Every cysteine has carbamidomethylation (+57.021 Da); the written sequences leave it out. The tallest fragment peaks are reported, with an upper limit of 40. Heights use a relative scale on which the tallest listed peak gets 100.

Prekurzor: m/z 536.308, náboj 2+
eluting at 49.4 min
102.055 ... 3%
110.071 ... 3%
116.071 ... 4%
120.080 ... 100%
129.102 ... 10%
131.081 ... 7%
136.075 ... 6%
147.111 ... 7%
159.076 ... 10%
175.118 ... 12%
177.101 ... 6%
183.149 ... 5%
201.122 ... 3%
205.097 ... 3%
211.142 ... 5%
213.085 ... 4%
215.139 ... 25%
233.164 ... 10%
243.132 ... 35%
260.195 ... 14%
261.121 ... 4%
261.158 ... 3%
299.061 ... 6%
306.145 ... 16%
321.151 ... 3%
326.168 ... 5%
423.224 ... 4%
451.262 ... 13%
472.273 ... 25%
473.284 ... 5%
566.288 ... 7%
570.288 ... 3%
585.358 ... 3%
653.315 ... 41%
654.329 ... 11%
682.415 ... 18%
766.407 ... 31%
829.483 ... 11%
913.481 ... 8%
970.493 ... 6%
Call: IEFPLPDIK, confident
Matched intensity: 55%
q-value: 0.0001
Precursor neutral mass: 1070.601 Da
Residues whose order the peaks leave open: I1-E2, P6-D7
Assignments: 102.055 (imm. E), 120.080 (imm. F), 129.102 (y1-H2O+), 147.111 (y1+), 183.149 (internal-PL-CO), 211.142 (internal-PL), 213.085 (internal-PD), 215.139 (a2+), 243.132 (b2+), 260.195 (y2+), 326.168 (internal-LPD), 472.273 (y4+), 585.358 (y5+), 682.415 (y6+), 829.483 (y7+)

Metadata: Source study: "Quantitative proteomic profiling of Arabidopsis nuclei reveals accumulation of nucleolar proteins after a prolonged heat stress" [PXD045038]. Sampled organism(s): Arabidopsis thaliana. Sample details: strain: Col-0; material: seedling nuclei; time: 15-day-old seedlings; medium: MS medium with 1% sucrose; extract: nuclear protein extract. Peptides were produced with trypsin as the protease. The data come from Q Exactive Plus.